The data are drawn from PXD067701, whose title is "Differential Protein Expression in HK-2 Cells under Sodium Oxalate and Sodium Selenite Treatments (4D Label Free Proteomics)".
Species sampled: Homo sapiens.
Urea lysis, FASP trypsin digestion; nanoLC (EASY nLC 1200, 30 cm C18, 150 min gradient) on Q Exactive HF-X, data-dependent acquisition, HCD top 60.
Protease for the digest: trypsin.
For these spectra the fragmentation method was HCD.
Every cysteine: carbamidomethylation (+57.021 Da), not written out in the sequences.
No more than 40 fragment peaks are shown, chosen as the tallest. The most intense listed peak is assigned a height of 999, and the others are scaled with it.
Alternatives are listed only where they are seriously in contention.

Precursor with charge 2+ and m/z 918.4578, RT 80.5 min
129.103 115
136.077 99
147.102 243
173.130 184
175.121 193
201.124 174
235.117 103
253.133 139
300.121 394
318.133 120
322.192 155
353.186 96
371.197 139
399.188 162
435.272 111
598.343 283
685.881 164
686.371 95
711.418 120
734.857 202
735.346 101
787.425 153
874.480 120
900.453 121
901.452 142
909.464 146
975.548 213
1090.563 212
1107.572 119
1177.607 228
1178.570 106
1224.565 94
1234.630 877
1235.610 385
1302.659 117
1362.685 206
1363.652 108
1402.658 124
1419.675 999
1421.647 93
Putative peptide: ESTVGQGSDTYIYIFR
Match confidence: 99%
Modifications: none
Theoretical neutral mass: 1834.8737 Da
Error: +14.9 ppm
Intensity explained: 64%
Cleavages seen: 13 of 15
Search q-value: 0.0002
Protein match: Cation-dependent mannose-6-phosphate receptor (M6PR, P20645)
Assignments: y1 175.121, y2 322.192, y3 435.272, y4 598.343, y5 711.418, y6 874.480, y7 975.548, y8 1090.563, y9 1177.607, y10 1234.630, y11 1362.685, y12 1419.675, b3 318.133, y12-NH3 1402.658, b3-H2O 300.121, b4-H2O 399.188, prec-H2O++ 909.464, int(TV-CO) 173.130, int(TV) 201.124, Imm-Y 136.077